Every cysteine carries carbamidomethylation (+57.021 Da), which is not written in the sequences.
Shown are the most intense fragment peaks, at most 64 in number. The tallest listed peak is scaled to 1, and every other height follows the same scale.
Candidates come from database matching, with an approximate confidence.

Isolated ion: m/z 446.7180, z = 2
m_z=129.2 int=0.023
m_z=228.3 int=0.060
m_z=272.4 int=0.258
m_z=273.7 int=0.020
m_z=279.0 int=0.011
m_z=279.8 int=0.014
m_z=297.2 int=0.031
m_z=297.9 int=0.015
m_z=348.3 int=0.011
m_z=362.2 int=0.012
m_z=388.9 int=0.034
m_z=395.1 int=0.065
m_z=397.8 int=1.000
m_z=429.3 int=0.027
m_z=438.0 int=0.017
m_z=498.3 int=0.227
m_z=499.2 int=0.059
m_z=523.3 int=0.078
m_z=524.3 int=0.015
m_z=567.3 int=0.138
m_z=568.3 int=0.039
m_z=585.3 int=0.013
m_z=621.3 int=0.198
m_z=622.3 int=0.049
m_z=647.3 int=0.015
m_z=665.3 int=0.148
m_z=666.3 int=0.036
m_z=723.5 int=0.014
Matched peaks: b2 228.3, y2 272.4, b3-H3PO4 297.2, b3 395.1, precursor-H3PO4(2+) 397.8, y4 498.3, y4+i 499.2, b5-H3PO4 523.3, b5-H3PO4+i 524.3, y5-H3PO4 567.3, y5-H3PO4+i 568.3, b5 621.3, b5+i 622.3, y5 665.3, y5+i 666.3
Peptide: VKS(ph)PEPR, 98%
PTMs: phosphorylation on S3; Molecular formula: C35H62N11O14P; Monoisotopic mass: 891.4215 Da; Precursor error: -0.1 ppm; Backbone bonds with an ion: 3 of 6; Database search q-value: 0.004; Taxon: Mus musculus; Precursor neutral mass: 891.421 Da; Residues the ladder does not order: V1-K2, P4-E5, P6-R7

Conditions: The sample comes from Mus musculus. Proteolysis: trypsin. Ions fragmented via CID. MS2 resolution: low (0.5 m/z tolerance).